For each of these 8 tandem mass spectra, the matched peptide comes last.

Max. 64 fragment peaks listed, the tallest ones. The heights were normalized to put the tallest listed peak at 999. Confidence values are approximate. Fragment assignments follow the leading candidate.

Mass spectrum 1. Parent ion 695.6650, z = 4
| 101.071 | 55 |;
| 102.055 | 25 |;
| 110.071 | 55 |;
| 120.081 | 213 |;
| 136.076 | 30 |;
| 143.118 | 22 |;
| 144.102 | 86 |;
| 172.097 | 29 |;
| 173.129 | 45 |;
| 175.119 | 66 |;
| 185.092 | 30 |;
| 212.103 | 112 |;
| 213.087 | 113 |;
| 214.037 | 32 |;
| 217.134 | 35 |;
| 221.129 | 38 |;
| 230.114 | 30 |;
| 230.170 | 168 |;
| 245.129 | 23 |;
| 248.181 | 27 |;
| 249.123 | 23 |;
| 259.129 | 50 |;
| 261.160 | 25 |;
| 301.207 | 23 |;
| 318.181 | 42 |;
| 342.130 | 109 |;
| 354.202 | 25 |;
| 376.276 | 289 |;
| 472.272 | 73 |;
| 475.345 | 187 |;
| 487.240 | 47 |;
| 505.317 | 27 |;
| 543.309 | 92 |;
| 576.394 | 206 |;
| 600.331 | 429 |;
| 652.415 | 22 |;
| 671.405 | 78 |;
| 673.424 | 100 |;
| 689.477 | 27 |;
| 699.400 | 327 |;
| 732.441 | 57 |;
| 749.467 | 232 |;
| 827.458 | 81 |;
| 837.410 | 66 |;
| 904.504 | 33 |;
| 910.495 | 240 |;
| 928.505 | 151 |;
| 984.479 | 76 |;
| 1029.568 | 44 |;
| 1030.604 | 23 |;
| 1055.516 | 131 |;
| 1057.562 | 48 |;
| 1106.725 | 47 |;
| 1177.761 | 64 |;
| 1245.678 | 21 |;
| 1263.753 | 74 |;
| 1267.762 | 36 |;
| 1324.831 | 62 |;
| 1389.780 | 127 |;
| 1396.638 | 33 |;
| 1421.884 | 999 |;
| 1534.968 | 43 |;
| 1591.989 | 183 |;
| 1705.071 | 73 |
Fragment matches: 175.119 y1 +R, 652.415 y6, 749.467 y7 +P, 1106.725 y8 +K[TMT6plex], 1177.761 y9 +A, 1324.831 y10 +F, 1421.884 y11 +P, 1534.968 y12 +I, 1591.989 y13 +G, 1705.071 y14 +L, 472.272 b3 +[TMT6plex]-GAN, 543.309 b4 +A, 600.331 b5 +G, 699.400 b6 +V, 827.458 b7 +Q, 928.505 b8 +T, 1245.678 b11 +FLG, 732.441 y7-NH3, 910.495 b8-H2O, 1057.562 b9-H2O, 671.405 a6, 212.103 int. QT-H2O, 217.134 int. PF-CO, 221.129 int. TF-CO, 230.114 int. QT, 245.129 int. PF, 249.123 int. TF, 261.160 int. FL, 318.181 int. FLG, 673.424 int. PFAK[TMT6plex], 101.071 immonium Q, 120.081 immonium F, 230.170 cleaved tag
Sequence: [TMT6plex]-GANAGVQTFLGIPFAK[TMT6plex]PPLGPLR
ID confidence: 0.99
Lower-ranked matches: -

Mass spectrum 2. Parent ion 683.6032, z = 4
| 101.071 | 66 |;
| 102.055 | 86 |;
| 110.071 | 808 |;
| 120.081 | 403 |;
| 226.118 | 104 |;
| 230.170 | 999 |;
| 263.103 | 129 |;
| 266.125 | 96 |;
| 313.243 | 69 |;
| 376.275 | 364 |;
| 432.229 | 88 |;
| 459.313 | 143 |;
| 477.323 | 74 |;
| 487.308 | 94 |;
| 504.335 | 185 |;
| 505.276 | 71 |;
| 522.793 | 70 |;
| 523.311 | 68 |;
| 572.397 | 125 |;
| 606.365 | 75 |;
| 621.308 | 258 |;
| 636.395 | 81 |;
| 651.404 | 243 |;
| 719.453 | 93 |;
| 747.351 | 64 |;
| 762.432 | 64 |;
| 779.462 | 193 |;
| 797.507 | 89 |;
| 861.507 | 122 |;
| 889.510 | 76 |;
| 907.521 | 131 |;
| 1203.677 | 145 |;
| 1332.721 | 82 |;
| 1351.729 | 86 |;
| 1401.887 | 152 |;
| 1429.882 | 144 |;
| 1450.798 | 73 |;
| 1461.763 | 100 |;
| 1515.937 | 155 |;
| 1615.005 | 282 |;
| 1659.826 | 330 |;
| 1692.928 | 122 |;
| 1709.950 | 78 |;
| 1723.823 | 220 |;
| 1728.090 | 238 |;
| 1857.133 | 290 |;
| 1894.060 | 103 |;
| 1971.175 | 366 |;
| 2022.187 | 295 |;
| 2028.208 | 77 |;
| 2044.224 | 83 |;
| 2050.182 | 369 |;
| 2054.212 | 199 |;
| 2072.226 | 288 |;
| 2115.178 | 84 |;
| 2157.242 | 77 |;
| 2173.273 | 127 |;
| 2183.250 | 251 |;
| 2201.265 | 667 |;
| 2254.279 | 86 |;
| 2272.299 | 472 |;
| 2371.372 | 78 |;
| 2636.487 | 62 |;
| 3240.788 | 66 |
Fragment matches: 376.275 y1 +K[TMT6plex], 523.311 y2 +M[Oxidation], 636.395 y3 +L, 861.507 y5 +PQ, 432.229 b2 +[TMT6plex]-SD, 747.351 b4 +WE, 1203.677 b6 +VK[TMT6plex], 1332.721 b7 +E, 1461.763 b8 +E, 1723.823 b10 +M[Oxidation]D, 459.313 y2-CH4SO, 572.397 y3-CH4SO, 797.507 y5-CH4SO, 1659.826 b10-CH4SO, 101.071 immonium Q, 102.055 immonium E, 120.081 immonium F, 230.170 cleaved tag
Sequence: [TMT6plex]-SDWEVK[TMT6plex]EEM[Oxidation]DFPQLM[Oxidation]K[TMT6plex]
ID confidence: 0.90
Lower-ranked matches: -

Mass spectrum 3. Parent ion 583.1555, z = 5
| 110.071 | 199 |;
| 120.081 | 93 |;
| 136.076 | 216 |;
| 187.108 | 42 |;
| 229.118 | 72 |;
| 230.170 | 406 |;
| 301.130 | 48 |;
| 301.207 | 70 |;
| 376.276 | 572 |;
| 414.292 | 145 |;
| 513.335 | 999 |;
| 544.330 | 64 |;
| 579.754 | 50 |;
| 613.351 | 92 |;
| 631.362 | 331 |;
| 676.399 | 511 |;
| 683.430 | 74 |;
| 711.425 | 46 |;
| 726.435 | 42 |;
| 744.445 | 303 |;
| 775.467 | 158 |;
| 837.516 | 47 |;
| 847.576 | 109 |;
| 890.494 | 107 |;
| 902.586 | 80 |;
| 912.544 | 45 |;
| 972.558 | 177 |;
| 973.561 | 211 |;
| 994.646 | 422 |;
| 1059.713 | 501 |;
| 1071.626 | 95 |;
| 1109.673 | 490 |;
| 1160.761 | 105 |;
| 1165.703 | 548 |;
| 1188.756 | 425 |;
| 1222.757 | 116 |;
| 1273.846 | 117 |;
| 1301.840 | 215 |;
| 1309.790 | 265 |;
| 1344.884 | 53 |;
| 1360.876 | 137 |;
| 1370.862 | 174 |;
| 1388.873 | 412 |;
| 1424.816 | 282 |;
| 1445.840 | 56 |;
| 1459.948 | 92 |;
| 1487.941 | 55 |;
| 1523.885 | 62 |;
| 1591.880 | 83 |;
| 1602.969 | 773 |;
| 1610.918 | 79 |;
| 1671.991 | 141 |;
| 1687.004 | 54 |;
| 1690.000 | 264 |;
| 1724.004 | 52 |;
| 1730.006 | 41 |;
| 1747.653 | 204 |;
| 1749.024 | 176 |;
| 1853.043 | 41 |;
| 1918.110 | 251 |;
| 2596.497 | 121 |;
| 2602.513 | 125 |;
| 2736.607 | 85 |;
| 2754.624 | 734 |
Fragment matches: 376.276 y1 +K[TMT6plex], 847.576 y3 +NK[TMT6plex], 994.646 y4 +F, 1109.673 y5 +D, 1222.757 y6 +L, 1309.790 y7 +S, 1424.816 y8 +D, 1523.885 y9 +V, 1610.918 y10 +S, 1724.004 y11 +I, 1853.043 y12 +E, 1059.713 b3 +[TMT6plex]-K[TMT6plex]K[TMT6plex]D, 1188.756 b4 +E, 1301.840 b5 +I, 1388.873 b6 +S, 1487.941 b7 +V, 1602.969 b8 +D, 1690.000 b9 +S, 1918.110 b11 +LD, 1370.862 b6-H2O, 1671.991 b9-H2O, 1160.761 a4, 1273.846 a5, 1360.876 a6, 1459.948 a7, 579.754 prec-NH3^5, 187.108 int. SV, 229.118 int. LD, 120.081 immonium F, 230.170 cleaved tag
Sequence: [TMT6plex]-K[TMT6plex]K[TMT6plex]DEISVDSLDFNK[TMT6plex]K[TMT6plex]
ID confidence: 0.99
Lower-ranked matches: -

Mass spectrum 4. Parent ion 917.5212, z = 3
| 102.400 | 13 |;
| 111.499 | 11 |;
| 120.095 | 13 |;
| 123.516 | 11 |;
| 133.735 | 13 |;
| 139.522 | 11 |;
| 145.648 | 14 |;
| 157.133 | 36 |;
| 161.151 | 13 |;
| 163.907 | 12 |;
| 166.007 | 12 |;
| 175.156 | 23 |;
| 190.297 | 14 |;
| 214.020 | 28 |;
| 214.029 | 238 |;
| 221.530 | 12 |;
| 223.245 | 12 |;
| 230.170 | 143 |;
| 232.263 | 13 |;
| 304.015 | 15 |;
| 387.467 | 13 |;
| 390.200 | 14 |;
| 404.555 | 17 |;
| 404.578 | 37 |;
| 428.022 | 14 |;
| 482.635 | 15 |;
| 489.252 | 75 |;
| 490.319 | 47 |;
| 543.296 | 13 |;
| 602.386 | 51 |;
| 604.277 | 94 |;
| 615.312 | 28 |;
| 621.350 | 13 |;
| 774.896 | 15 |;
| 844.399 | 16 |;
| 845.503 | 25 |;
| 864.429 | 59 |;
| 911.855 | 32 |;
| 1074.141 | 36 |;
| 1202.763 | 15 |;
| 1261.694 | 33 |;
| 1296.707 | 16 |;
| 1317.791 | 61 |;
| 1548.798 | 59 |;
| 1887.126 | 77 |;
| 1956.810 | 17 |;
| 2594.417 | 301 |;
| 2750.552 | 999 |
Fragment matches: 490.319 y3 +GGK[TMT6plex], 845.503 y7, 1202.763 y8 +K[TMT6plex], 1317.791 y9 +D, 1887.126 y12 +PK[TMT6plex]D, 1074.141 y14^2 +LF, 489.252 b3 +[TMT6plex]-SGD, 604.277 b4 +D, 864.429 b6 +LF, 1548.798 b10, 774.896 b10^2, 2750.552 prec, 602.386 int. FPK[TMT6plex], 230.170 cleaved tag
Sequence: [TMT6plex]-SGDDLFPK[TMT6plex]DDK[TMT6plex]GNAIGGK[TMT6plex]
ID confidence: 0.90
Lower-ranked matches: -

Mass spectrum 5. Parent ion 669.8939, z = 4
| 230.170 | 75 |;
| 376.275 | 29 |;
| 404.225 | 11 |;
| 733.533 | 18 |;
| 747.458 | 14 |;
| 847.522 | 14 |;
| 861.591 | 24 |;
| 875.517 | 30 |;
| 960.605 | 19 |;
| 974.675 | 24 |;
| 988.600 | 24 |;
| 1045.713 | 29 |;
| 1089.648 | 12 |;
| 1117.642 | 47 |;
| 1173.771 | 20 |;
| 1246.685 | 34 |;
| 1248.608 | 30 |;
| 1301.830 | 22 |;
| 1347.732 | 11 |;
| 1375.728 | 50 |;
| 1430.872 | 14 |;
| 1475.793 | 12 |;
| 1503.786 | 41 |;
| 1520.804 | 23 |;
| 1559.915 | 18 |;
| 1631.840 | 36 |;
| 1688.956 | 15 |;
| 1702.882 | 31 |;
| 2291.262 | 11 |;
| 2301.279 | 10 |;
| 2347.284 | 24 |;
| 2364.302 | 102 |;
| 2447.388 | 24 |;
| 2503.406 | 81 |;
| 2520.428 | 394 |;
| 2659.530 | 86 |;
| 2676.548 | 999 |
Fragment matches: 376.275 y1 +K[TMT6plex], 733.533 y2 +K[TMT6plex], 861.591 y3 +Q, 974.675 y4 +L, 1045.713 y5 +A, 1173.771 y6 +Q, 1301.830 y7 +Q, 1430.872 y8 +E, 1559.915 y9 +E, 1688.956 y10 +E, 747.458 b2 +[TMT6plex]-C[Carbamidomethyl]K[TMT6plex], 875.517 b3 +Q, 988.600 b4 +L, 1117.642 b5 +E, 1246.685 b6 +E, 1375.728 b7 +E, 1503.786 b8 +Q, 1631.840 b9 +Q, 1702.882 b10 +A, 2301.279 b13 +LQK[TMT6plex], 847.522 a3, 960.605 a4, 1089.648 a5, 1347.732 a7, 1475.793 a8, 2676.548 prec, 230.170 cleaved tag
Sequence: [TMT6plex]-C[Carbamidomethyl]K[TMT6plex]QLEEEQQALQK[TMT6plex]K[TMT6plex]
ID confidence: 0.99
Lower-ranked matches: -

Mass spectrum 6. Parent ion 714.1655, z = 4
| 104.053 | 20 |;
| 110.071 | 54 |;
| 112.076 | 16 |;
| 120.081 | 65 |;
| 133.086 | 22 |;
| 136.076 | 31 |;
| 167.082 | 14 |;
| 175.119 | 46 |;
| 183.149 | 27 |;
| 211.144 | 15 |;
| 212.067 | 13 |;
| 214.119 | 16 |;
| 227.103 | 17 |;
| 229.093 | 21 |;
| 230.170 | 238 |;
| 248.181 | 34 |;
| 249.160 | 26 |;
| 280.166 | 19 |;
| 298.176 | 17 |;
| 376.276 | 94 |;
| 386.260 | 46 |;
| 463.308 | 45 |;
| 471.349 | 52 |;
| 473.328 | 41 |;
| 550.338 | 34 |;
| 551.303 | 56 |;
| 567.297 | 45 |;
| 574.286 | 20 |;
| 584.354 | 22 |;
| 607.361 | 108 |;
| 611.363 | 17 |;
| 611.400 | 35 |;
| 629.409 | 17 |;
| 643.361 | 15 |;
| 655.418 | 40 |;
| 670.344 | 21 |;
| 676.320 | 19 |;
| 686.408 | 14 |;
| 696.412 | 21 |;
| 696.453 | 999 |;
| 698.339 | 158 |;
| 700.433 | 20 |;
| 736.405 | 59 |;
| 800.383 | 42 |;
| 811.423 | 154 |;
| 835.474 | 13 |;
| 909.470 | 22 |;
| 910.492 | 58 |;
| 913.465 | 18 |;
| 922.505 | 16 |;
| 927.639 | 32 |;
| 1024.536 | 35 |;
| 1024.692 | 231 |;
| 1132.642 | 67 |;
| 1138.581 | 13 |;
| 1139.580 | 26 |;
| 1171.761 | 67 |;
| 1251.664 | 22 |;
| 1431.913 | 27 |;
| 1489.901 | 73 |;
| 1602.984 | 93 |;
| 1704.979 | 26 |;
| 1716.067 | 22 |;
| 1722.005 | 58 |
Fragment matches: 376.276 y1 +K[TMT6plex], 463.308 y2 +S, 550.338 y3 +S, 607.361 y4 +G, 736.405 y5 +E, 835.474 y6 +V, 922.505 y7 +S, 1132.642 y9 +PI, 1489.901 y10 +K[TMT6plex], 1602.984 y11 +L, 1716.067 y12 +L, 567.297 b3 +[TMT6plex]-SYS, 698.339 b4 +M, 811.423 b5 +I, 910.492 b6 +V, 1024.536 b7 +N, 1138.581 b8 +N, 1251.664 b9 +L, 1722.005 b11 +LK[TMT6plex], 1704.979 b11-NH3, 670.344 a4, 280.166 int. PIS-H2O, 298.176 int. PIS, 104.053 immonium M, 136.076 immonium Y, 230.170 cleaved tag
Sequence: [TMT6plex]-SYSMIVNNLLK[TMT6plex]PISVEGSSK[TMT6plex]
ID confidence: 0.99
Lower-ranked matches: -

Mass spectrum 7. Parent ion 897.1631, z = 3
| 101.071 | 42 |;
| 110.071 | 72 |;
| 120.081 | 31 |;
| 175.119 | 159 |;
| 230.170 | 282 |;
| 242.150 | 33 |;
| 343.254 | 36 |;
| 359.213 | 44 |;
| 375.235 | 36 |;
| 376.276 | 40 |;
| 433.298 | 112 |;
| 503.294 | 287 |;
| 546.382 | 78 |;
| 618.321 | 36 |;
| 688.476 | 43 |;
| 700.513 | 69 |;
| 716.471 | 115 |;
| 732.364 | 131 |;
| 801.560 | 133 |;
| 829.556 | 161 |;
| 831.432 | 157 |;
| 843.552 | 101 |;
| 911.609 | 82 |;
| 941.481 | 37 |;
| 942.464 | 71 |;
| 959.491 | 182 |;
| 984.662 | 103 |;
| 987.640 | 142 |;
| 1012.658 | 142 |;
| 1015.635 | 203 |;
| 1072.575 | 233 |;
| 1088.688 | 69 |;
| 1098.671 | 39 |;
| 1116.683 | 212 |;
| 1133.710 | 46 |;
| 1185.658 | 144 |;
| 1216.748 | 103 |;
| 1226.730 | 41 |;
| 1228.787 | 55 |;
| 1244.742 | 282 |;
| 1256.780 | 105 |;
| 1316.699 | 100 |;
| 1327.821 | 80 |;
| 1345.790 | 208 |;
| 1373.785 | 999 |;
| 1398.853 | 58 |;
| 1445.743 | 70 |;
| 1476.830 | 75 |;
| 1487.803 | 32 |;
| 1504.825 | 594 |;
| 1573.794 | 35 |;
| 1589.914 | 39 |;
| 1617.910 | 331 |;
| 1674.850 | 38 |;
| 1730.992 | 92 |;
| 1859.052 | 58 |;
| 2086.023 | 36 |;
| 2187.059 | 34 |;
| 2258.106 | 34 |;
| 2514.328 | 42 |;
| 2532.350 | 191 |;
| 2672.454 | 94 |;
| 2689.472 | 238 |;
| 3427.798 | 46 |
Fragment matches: 175.119 y1 +R, 375.235 y3 +SL, 503.294 y4 +Q, 618.321 y5 +D, 732.364 y6 +N, 831.432 y7 +V, 959.491 y8 +Q, 1072.575 y9 +L, 1185.658 y10 +L, 1316.699 y11 +M, 1445.743 y12 +E, 1573.794 y13 +Q, 1674.850 y14 +T, 359.213 b1 +[TMT6plex]-E, 716.471 b2 +K[TMT6plex], 829.556 b3 +I, 1015.635 b4 +W, 1116.683 b5 +T, 1244.742 b6 +Q, 1373.785 b7 +E, 1504.825 b8 +M, 1617.910 b9 +L, 1730.992 b10 +L, 1859.052 b11 +Q, 941.481 y8-H2O, 942.464 y8-NH3, 1098.671 b5-H2O, 1226.730 b6-H2O, 1487.803 b8-NH3, 688.476 a2, 801.560 a3, 987.640 a4, 1088.688 a5, 1216.748 a6, 1345.790 a7, 1476.830 a8, 1589.914 a9, 2689.472 prec, 242.150 int. LQ, 101.071 immonium Q, 230.170 cleaved tag
Sequence: [TMT6plex]-EK[TMT6plex]IWTQEMLLQVNDQSLR
ID confidence: 0.99
Lower-ranked matches: -

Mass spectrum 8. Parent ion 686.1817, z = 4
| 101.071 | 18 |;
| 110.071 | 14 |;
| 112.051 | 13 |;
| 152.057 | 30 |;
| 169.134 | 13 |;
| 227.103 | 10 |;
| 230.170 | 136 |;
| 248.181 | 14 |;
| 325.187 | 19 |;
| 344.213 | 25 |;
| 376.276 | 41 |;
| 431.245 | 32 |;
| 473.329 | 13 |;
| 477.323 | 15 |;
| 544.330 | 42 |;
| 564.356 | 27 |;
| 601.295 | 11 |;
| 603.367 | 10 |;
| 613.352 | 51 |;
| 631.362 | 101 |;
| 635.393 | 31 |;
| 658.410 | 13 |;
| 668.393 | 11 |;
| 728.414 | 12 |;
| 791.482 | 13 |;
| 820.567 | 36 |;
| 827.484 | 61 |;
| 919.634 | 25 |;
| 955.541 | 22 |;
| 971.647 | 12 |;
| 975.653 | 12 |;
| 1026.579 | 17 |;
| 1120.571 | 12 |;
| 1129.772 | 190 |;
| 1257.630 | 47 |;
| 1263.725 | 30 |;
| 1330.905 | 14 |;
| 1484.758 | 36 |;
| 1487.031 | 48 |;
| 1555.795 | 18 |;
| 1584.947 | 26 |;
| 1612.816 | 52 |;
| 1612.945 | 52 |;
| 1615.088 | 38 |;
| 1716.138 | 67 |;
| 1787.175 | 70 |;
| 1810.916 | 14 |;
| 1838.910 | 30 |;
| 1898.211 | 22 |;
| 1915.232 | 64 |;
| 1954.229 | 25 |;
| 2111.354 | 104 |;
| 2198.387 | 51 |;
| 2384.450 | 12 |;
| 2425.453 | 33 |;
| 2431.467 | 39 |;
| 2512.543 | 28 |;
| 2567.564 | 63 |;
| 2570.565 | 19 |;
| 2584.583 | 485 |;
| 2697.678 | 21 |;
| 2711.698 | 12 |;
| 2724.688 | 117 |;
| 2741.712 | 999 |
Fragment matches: 376.276 y1 +K[TMT6plex], 820.567 y3 +SK[TMT6plex], 919.634 y4 +V, 1129.772 y6 +PL, 1487.031 y7 +K[TMT6plex], 1615.088 y8 +Q, 1716.138 y9 +T, 1787.175 y10 +A, 1915.232 y11 +Q, 2111.354 y13 +PV, 2198.387 y14 +S, 344.213 b1 +[TMT6plex]-N, 431.245 b2 +S, 544.330 b3 +L, 631.362 b4 +S, 728.414 b5 +P, 827.484 b6 +V, 955.541 b7 +Q, 1026.579 b8 +A, 1612.945 b11 +TQK[TMT6plex], 1898.211 y11-NH3, 613.352 b4-H2O, 603.367 a4, 1584.947 a11, 2741.712 prec, 325.187 int. PVQ, 658.410 int. ATQK[TMT6plex], 101.071 immonium Q, 230.170 cleaved tag
Sequence: [TMT6plex]-NSLSPVQATQK[TMT6plex]PLVSK[TMT6plex]K[TMT6plex]
ID confidence: 0.99
Lower-ranked matches: -

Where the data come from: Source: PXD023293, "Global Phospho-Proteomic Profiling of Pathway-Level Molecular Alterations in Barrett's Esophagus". Species: Homo sapiens. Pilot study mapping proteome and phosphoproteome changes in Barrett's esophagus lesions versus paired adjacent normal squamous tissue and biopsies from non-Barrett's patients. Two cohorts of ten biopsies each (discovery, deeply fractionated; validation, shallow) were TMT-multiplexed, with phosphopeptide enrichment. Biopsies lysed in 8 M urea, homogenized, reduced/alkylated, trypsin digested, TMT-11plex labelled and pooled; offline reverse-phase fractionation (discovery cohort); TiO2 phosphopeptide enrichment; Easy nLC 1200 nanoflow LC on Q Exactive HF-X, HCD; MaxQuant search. Proteins were digested with trypsin. Mass spectrometer: Q Exactive HF-X. Fragments with a clear isotope pattern were recalculated as singly charged ions.